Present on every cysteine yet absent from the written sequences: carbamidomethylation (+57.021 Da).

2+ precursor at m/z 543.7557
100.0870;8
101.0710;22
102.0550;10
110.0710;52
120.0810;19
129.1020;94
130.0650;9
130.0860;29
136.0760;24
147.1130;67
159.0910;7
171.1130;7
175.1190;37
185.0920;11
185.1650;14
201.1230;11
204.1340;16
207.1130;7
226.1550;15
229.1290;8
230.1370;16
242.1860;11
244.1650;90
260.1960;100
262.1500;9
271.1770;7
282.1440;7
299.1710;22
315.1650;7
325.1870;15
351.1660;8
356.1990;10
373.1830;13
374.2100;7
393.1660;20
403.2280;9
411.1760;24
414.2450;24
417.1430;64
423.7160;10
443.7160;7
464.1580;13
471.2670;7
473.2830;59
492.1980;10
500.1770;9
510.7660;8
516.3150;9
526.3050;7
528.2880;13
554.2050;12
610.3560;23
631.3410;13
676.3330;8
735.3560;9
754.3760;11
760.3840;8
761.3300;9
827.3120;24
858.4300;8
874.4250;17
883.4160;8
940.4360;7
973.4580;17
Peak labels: y1 at 175.1190; y3 at 403.2280; y4 at 516.3150; y5 at 631.3410; y6 at 760.3840; y7 at 874.4250; a2 at 185.0920; immonium E at 102.0550
Rank 1: DPNEDIVER (0.90)
Modified residues: none; Calculated mass: 1085.4989 Da; Error: -1.9 ppm; Matched intensity: 9%; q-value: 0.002; From protein: Immunoglobulin J chain (JCHAIN, P01591); Position in protein: 50-58; Organism: Homo sapiens; Precursor neutral mass: 1085.497 Da; Order not shown by the fragments: D1-P2, V7-E8

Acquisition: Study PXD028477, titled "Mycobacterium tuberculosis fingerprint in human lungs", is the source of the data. The study's record names Homo sapiens and Mycobacterium tuberculosis H37Rv. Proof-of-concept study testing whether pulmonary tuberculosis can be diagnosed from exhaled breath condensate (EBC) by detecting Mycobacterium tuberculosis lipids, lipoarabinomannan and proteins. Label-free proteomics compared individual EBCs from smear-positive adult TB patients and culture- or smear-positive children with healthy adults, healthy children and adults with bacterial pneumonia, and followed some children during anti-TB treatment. Recorded for this sample: material: exhaled breath condensate; extract: total protein, trypsin digest. Peptides were produced with trypsin as the protease. Acquisition instrument: Q Exactive HF-X.